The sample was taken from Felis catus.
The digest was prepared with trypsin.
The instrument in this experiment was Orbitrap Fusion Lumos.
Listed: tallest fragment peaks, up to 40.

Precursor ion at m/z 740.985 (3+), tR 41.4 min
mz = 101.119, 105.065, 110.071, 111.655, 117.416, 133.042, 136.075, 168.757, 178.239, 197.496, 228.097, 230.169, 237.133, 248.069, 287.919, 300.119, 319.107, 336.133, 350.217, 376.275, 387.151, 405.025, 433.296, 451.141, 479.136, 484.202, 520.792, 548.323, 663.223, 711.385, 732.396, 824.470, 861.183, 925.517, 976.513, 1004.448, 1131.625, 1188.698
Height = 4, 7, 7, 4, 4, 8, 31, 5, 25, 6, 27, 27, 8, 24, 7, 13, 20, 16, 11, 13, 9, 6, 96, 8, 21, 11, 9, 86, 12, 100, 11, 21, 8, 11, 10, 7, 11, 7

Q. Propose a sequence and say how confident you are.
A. SC[+57.0215]AC[+57.0215]PSPSDSSC[+57.0215]TLYDGK[+229.1629]
Confidence: near certain, 99%

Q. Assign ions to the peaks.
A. 376.28 is y1 | 433.30 is y2 | 548.32 is y3 | 711.39 is y4 | 824.47 is y5 | 925.52 is y6 | 248.07 is b2 | 319.11 is b3 | 479.14 is b4 | 663.22 is b6 | 451.14 is a4 | 300.12 is int. PSD | 387.15 is int. SPSD | 484.20 is int. PSPSD | 133.04 is immonium C(cam) | 136.08 is immonium Y | 230.17 is intact tag

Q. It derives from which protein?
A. Tetraspanin (TSPAN8, A0ABI7WRJ1), residues 171 to 188.

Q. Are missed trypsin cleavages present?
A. Missed cleavages: none.